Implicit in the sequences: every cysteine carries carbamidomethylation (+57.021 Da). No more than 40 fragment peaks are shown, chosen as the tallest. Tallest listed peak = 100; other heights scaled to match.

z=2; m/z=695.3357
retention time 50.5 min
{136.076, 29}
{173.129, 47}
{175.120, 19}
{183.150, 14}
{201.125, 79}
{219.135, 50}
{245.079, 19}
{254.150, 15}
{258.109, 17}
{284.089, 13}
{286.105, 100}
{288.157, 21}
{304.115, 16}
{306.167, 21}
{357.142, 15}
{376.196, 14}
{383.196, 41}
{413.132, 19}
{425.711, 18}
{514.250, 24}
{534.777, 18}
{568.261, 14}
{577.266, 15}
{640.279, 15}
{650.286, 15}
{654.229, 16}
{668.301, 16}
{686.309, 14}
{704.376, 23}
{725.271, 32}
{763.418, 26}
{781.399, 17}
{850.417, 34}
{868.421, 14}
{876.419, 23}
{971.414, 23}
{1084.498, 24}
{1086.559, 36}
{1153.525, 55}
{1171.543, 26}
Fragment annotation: y2-18 at 201.125; y2 at 219.135; b3-18 at 286.105; y3-18 at 288.157; b3 at 304.115; y3 at 306.167; internal-PLGD at 383.196; b5 at 514.250; b7-18 at 668.301; b7 at 686.309; y7 at 704.376; y9 at 876.419; b10 at 971.414; b11 at 1084.498; y11 at 1086.559; b12-18 at 1153.525; b12 at 1171.543
Putative IDs:
1. DSTPLGDGPMLSLS (confidence 90%)
Modified residues: none; Elemental formula: C58H96N14O23S; Precursor mass error: +5.4 ppm; Bond coverage: 6 of 13; Protein: Basal cell adhesion molecule (BCAM, P50895); Position in protein: 399-412; Organism: Homo sapiens; Observed mass: 1388.657 Da; Residues whose order the peaks leave open: D1-T3, P4-L5, G6-D7, G8-M10, L13-S14

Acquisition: The sample material stems from Homo sapiens. MS/MS fragmentation: HCD.